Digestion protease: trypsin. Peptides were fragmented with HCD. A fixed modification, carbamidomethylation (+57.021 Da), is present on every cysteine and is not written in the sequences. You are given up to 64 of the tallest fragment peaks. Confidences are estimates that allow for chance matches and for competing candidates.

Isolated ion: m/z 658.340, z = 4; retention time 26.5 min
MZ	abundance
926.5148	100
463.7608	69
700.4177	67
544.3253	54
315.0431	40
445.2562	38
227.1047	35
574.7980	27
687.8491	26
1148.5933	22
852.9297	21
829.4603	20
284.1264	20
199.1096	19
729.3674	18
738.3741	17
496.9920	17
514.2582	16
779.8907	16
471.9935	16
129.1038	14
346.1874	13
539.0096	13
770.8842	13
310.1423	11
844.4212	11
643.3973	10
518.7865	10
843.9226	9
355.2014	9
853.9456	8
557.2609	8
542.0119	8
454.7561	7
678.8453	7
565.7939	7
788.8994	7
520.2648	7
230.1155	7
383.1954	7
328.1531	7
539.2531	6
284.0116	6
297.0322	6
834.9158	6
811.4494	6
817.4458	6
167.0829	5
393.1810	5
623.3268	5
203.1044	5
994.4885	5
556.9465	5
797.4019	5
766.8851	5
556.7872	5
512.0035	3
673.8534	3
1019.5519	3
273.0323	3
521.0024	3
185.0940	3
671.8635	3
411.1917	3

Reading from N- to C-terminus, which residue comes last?
Residue: arginine (R).

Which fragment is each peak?
- 185.0940: int TT-H2O
- 199.1096: int EP-CO
- 203.1044: int TT
- 227.1047: int EP
- 230.1155: int TQ
- 284.1264: int PEG
- 310.1423: int TEP-H2O
- 328.1531: int TEP
- 346.1874: y3
- 383.1954: int PEGV
- 445.2562: y4
- 454.7561: y9-H2O++
- 463.7608: y9++
- 518.7865: y10-H2O++
- 544.3253: y5
- 557.2609: int PETTQ
- 565.7939: b11-H2O++
- 574.7980: b11++
- 623.3268: b12++
- 643.3973: y6
- 678.8453: b13-H2O++
- 687.8491: b13++
- 700.4177: y7
- 729.3674: b21+++
- 738.3741: b14++
- 779.8907: b15-H2O++
- 788.8994: b15++
- 797.4019: y15-H2O++
- 811.4494: y8-H2O
- 817.4458: b8
- 829.4603: y8
- 843.9226: b16-H2O++
- 844.4212: b16-NH3++
- 852.9297: b16++
- 926.5148: y9
- 994.4885: b19++
- 1019.5519: b10
- 1148.5933: b11

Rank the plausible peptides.
KTETSKAATTEPETTQPEGVVVNGR
P(correct): 0.99

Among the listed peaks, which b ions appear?
b8, b10, b11, b12, b13, b14, b15, b16, b19 and b21.